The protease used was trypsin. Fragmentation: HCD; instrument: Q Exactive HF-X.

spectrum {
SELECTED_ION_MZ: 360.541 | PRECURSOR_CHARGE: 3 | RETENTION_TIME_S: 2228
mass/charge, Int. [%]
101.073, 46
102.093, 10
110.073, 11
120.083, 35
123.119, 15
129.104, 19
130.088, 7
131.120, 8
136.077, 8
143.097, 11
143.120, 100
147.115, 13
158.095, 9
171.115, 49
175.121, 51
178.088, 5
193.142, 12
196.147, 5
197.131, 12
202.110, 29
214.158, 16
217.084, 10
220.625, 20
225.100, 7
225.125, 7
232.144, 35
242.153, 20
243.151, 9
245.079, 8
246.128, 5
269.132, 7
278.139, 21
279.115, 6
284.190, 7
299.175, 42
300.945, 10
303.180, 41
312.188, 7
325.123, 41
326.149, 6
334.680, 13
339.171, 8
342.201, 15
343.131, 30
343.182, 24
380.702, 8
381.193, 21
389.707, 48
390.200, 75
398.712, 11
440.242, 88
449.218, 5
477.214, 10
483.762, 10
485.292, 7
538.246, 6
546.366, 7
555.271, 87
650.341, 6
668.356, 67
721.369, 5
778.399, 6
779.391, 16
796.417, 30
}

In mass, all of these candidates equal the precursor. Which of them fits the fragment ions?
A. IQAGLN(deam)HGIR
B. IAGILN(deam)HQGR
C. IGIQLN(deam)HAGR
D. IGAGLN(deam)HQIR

C; IGIQLN(deam)HAGR.

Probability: 0.99
Ion assignments:
* 175.121 = y1
* 232.144 = y2
* 303.180 = y3
* 440.242 = y4
* 220.625 = y4++
* 555.271 = y5
* 278.139 = y5++
* 668.356 = y6
* 334.680 = y6++
* 796.417 = y7
* 398.712 = y7++
* 483.762 = y9++
* 171.115 = b2
* 158.095 = y1-NH3
* 538.246 = y5-NH3
* 779.391 = y7-NH3
* 390.200 = y7-NH3++
* 143.120 = a2
* 214.158 = internal IQ-CO
* 242.153 = internal IQ
* 299.175 = internal GIQ
* 101.073 = imm(Q)
* 110.073 = imm(H)